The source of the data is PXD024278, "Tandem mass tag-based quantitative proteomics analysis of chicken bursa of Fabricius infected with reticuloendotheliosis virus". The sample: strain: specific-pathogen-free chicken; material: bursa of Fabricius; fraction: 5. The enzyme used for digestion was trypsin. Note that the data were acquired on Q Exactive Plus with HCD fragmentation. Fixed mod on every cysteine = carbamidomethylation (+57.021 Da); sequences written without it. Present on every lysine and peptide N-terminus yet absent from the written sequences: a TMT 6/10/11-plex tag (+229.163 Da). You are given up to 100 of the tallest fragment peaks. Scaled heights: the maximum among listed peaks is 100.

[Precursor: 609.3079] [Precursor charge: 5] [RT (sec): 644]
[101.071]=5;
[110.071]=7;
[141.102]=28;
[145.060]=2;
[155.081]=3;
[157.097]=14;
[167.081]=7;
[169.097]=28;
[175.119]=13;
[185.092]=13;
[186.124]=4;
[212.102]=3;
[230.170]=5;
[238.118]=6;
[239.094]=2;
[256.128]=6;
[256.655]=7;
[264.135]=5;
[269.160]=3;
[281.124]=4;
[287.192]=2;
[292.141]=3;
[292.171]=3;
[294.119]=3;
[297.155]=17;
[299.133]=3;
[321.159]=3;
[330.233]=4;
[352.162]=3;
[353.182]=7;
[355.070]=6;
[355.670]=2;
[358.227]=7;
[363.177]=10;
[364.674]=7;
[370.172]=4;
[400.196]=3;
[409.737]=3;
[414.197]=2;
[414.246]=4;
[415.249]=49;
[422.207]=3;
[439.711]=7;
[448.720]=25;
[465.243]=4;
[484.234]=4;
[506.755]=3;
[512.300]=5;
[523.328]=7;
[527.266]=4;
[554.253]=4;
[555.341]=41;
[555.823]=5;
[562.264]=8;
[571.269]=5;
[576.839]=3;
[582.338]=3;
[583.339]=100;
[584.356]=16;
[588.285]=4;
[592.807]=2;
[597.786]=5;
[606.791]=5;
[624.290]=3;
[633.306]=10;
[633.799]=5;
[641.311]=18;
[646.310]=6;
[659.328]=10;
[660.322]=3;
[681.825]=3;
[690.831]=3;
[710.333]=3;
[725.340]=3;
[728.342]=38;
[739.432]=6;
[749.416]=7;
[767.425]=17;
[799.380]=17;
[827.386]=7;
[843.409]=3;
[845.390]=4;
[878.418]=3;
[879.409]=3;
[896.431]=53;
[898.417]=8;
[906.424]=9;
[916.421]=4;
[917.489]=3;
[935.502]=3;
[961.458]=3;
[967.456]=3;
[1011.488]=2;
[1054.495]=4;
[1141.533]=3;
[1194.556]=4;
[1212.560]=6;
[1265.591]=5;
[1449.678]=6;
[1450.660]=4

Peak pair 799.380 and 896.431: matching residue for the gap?
The observed gap, 97.051, agrees with the residue mass of proline (P), 97.053.

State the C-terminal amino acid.
Residue: arginine (R).

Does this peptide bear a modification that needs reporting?
No, nothing to report.

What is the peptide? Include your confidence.
GAGPAPSPAPAQPGHAPSPGGSAPASGGGSAHR
Confidence: confident, 99%

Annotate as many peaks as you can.
ion	m/z
b5	583.339
y10	896.431
b3	415.249
a5	555.341
y8	728.342
int PA-CO	141.102
int PA	169.097
y10²⁺	448.720
y7	641.311
y9	799.380
int PAQ	297.155
b7	767.425
int PS-CO	157.097
y1	175.119
int PS	185.092
int PGHA	363.177
y15²⁺	633.306
y21²⁺	906.424
b7-H2O	749.416
y10-H2O²⁺	439.711
b2	358.227
int PS-H2O	167.081
y8²⁺	364.674
imm(H)	110.071
int PAPS	353.182
y17	1449.678
int APS	256.128
a7	739.432
int APS-H2O	238.118
imm(Q)	101.071
b4	512.300
cleaved tag	230.170
y15	1265.591
y5²⁺	264.135
y12	1054.495
y11²⁺	484.234
int PAQPGH	588.285
a2	330.233
int PGGSA	370.172
int PAPAQ	465.243
y5	527.266
y10-NH3	879.409
y17²⁺	725.340
y10-H2O	878.418
y11	967.456
int PGG	212.102
int PGH	292.141
b9-H2O	917.489
y9²⁺	400.196
b9	935.502
y22-H2O²⁺	961.458
int GP	155.081
y7-NH3	624.290
y8-H2O	710.333
y7²⁺	321.159
int SPGG	299.133
y8-H2O²⁺	355.670
b1	287.192
int GS	145.060